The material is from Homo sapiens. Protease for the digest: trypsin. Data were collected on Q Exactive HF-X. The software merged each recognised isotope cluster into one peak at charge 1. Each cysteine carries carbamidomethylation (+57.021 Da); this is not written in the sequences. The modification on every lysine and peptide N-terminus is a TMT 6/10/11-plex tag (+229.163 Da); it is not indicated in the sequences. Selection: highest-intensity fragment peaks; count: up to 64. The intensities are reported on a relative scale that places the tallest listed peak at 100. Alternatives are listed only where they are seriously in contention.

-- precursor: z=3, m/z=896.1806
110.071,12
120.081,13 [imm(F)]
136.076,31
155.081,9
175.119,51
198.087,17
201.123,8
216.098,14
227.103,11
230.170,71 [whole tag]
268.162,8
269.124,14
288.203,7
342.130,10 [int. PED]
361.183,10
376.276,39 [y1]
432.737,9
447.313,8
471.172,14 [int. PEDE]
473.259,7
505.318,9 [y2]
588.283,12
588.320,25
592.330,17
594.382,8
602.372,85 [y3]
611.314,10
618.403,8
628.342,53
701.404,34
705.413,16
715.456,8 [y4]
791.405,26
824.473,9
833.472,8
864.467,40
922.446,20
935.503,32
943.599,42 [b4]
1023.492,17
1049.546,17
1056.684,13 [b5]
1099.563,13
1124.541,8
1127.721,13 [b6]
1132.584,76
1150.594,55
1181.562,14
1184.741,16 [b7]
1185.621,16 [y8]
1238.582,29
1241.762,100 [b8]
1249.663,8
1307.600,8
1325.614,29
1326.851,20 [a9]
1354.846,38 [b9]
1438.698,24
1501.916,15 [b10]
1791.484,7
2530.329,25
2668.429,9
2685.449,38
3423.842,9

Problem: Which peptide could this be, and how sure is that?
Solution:
* KLQDLAGGIFPEDEIPEK, 99%

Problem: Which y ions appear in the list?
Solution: y1, y2, y3, y4 and y8.

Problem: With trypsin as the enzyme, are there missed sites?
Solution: Missed sites: 1, after K1.

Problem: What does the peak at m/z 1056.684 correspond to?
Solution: The ion b5 gives the peak at m/z 1056.684; it corresponds to the first 5 residues (KLQDL), charge 1+.